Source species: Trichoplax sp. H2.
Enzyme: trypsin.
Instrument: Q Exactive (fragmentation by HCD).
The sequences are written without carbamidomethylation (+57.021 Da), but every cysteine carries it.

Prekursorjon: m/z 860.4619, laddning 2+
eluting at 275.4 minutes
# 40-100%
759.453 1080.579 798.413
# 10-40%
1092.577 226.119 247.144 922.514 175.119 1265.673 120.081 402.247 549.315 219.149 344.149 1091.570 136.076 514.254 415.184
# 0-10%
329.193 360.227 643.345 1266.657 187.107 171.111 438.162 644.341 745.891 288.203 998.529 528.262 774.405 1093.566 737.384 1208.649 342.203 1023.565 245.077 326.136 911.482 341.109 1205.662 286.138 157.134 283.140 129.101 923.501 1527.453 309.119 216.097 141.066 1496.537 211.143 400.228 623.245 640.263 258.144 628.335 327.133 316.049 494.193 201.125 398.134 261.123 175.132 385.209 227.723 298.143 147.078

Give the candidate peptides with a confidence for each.
VFLFNTSLPTAEAPGR [probable]

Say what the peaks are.
120.081 immonium F, 175.119 y_1, 219.149 a_2, 226.119 internal APG, 247.144 b_2, 329.193 y_3, 360.227 b_3, 400.228 y_4, 737.384 y_14(2+), 798.413 y_8, 911.482 y_9, 922.514 b_8, 998.529 y_10

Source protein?
Protein transport protein Sec24C (TRIADDRAFT_29202, B3S4Q3, Trichoplax adhaerens), residues 551 to 566.

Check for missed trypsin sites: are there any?
None were missed.

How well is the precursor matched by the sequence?
Calculated m/z: 860.4569; error: +5.9 ppm.

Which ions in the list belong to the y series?
y1, y3, y4, y8, y9, y10 and y14.